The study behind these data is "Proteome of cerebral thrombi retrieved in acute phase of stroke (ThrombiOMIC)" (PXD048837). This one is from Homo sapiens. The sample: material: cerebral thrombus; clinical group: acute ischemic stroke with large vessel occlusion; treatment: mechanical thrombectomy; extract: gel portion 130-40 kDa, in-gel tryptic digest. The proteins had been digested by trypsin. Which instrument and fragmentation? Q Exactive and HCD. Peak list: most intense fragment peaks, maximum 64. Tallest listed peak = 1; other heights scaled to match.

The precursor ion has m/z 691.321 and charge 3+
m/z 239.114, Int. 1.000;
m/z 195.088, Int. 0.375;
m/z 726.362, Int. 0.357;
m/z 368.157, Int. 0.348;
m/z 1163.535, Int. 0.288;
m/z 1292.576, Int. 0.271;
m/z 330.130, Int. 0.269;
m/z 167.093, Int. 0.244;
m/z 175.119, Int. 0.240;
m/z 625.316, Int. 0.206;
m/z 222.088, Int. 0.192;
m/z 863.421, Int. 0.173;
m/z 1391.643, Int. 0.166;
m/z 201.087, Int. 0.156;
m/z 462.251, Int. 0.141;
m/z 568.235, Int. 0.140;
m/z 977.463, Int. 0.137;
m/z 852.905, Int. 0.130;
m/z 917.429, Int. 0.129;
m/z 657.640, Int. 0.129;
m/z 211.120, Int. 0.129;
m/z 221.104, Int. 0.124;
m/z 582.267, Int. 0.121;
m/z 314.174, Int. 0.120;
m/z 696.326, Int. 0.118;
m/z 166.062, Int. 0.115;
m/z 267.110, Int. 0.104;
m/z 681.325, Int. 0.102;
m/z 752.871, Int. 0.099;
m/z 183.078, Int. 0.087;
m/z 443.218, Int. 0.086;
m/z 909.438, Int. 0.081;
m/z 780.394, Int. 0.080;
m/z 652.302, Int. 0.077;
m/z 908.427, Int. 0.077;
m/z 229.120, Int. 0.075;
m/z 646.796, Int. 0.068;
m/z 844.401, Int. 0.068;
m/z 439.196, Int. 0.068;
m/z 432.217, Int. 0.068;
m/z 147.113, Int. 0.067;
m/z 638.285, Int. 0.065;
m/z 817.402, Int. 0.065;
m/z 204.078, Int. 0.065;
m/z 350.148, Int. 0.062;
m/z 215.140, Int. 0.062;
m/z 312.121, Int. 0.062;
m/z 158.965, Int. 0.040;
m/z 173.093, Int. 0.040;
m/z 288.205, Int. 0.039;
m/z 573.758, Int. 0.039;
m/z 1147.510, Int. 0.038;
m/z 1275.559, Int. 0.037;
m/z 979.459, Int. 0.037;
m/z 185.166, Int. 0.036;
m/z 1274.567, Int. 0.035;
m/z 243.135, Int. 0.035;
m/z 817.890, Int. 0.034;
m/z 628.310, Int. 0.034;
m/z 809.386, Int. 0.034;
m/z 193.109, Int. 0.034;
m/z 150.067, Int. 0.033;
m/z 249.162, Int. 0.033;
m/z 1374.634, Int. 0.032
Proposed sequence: THEAEIVEGENHTYC[Propionamide]IR
Match probability: 0.99
Calculated monoisotopic mass: 2070.9429 Da | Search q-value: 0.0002
Fragment assignments:
* 175.119 = y(1)
* 288.205 = y(2)
* 462.251 = y(3)
* 625.316 = y(4)
* 726.362 = y(5)
* 863.421 = y(6)
* 432.217 = y(6)++
* 977.463 = y(7)
* 1163.535 = y(9)
* 582.267 = y(9)++
* 1292.576 = y(10)
* 646.796 = y(10)++
* 1391.643 = y(11)
* 696.326 = y(11)++
* 752.871 = y(12)++
* 852.905 = y(14)++
* 917.429 = y(15)++
* 657.640 = y(16)+++
* 239.114 = b(2)
* 368.157 = b(3)
* 439.196 = b(4)
* 568.235 = b(5)
* 681.325 = b(6)
* 780.394 = b(7)
* 909.438 = b(8)
* 573.758 = y(9)-NH3++
* 1274.567 = y(10)-H2O
* 1275.559 = y(10)-NH3
* 638.285 = y(10)-NH3++
* 1374.634 = y(11)-NH3
* 844.401 = y(14)-NH3++
* 908.427 = y(15)-H2O++
* 221.104 = b(2)-H2O
* 350.148 = b(3)-H2O
* 211.120 = a(2)
* 173.093 = int. EA-CO
* 183.078 = int. EA-H2O
* 201.087 = int. EA
* 215.140 = int. EI-CO
* 229.120 = int. VE
* 243.135 = int. EI
* 267.110 = int. HE
* 312.121 = int. EAE-H2O
* 314.174 = int. AEI
* 330.130 = int. EAE
* 443.218 = int. EAEI